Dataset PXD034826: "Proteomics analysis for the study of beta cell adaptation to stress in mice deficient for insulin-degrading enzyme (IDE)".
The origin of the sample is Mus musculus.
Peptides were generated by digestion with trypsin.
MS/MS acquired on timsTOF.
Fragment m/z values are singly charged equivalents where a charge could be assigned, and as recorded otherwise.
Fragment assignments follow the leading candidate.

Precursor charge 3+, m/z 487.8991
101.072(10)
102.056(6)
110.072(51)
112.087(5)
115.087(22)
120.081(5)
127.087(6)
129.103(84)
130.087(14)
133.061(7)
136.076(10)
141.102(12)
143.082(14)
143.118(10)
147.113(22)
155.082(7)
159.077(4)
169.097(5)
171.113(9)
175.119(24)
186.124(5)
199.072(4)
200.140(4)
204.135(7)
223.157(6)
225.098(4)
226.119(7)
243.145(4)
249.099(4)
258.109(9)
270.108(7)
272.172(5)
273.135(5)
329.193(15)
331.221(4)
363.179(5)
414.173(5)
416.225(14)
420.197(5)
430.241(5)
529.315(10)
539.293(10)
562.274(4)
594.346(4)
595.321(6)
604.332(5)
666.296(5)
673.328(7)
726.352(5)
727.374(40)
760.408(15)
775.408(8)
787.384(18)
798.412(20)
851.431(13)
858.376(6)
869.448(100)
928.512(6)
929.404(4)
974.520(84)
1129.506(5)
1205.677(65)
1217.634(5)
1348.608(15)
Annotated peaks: 101.072 = immonium Q, 110.072 = immonium H, 133.061 = y1, 143.118 = a2, 171.113 = b2, 414.173 = y4, 604.332 = b6, 666.296 = y14-NH3^2, 858.376 = y9, 929.404 = y10, 1348.608 = y14
Possible peptides:
1. IGPQHAATNASHGSN	55%
2. something unlisted	45%